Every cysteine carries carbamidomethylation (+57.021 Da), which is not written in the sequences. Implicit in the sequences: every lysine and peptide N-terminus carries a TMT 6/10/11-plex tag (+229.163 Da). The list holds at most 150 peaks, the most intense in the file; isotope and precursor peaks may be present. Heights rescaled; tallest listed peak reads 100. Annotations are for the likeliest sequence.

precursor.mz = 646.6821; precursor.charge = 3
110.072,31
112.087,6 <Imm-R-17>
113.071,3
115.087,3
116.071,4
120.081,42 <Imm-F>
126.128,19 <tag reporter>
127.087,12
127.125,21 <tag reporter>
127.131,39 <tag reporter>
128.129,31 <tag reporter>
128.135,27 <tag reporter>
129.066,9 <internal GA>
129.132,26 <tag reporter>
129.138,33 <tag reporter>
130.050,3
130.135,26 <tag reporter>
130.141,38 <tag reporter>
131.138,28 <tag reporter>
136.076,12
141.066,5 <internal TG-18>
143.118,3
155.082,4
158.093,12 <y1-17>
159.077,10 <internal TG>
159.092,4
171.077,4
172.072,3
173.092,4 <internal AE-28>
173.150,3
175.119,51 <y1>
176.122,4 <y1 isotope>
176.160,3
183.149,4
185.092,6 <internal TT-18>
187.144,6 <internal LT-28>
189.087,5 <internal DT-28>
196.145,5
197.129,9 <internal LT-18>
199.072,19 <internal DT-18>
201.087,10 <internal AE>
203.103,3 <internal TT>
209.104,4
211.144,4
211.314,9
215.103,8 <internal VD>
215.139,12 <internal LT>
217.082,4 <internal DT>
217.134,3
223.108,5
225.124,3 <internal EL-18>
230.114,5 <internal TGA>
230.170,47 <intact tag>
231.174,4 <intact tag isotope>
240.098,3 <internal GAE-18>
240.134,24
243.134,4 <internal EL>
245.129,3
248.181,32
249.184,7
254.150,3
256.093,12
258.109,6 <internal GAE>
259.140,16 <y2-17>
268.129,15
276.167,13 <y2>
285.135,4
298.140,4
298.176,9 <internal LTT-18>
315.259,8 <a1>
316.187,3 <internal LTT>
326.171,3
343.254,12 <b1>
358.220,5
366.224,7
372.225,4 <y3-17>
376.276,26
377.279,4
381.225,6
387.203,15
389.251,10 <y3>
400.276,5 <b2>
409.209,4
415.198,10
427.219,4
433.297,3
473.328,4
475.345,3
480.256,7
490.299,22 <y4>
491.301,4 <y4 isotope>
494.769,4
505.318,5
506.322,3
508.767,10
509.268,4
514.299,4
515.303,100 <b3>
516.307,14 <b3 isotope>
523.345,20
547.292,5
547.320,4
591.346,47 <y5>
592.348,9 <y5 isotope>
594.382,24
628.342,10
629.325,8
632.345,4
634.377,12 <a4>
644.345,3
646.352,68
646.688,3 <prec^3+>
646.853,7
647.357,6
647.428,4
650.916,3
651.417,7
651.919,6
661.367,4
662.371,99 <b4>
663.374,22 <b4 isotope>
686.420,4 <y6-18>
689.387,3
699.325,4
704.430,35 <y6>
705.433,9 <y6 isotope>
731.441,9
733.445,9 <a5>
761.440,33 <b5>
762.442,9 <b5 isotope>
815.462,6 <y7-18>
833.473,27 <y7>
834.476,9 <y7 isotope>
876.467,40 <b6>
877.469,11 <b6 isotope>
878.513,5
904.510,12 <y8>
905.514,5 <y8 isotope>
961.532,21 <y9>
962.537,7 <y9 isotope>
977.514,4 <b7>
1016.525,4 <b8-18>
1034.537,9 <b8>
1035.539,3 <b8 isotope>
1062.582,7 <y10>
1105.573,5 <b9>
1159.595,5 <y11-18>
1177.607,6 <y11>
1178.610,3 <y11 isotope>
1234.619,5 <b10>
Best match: IGDFVDTGAELTTITR
Confidence: 0.99
Formula: C82[13C]4H141N20[15N]O29
Explained intensity: 69%
Bonds covered: 15 of 15
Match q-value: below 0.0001
Observed mass: 1937.024 Da
Residues the ladder does not order: none

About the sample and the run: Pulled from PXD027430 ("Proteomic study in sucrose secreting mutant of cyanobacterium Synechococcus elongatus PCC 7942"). Organism(s): Synechococcus elongatus PCC 7942 = FACHB-805. Conditions of this sample: strain: PCC 7942. Proteolytic enzyme: trypsin. Instrument = Q Exactive HF.